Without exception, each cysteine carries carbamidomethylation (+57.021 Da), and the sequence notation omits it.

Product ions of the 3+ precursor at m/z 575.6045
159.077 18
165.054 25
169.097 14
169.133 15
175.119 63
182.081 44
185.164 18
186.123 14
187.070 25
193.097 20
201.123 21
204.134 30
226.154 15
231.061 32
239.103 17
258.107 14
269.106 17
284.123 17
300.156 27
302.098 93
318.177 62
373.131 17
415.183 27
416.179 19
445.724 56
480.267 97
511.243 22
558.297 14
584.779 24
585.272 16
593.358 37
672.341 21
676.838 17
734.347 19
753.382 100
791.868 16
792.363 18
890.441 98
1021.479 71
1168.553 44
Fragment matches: y1 at 175.119 | y4 at 480.267 | y5 at 593.358 | y6 at 753.382 | y7 at 890.441 | y7^2 at 445.724 | y8 at 1021.479 | y8^2 at 511.243 | y9 at 1168.553 | y9^2 at 584.779 | y11^2 at 676.838 | y12^2 at 734.347 | y13^2 at 791.868 | b3 at 258.107 | b4 at 373.131 | internal AD-28 at 159.077 | internal PA at 169.097 | internal AD at 187.070 | internal DD at 231.061 | internal MH at 269.106 | internal DAL at 300.156 | internal ADD at 302.098 | internal DDAL at 415.183
Call: AADDALFMHCLPAHR
Conf.: very high, 99%
Theoretical neutral mass: 1723.7923 Da | Bonds covered: 10 of 14 | Source protein: Ornithine carbamoyltransferase (argF, Q1LJA1) | Protein's organism: Cupriavidus metallidurans

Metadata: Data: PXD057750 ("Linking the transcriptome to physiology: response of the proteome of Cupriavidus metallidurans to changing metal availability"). This one is from Cupriavidus metallidurans CH34. Protein cleavage by trypsin. Peptides were fragmented with HCD and the spectra were recorded on Orbitrap Exploris 480.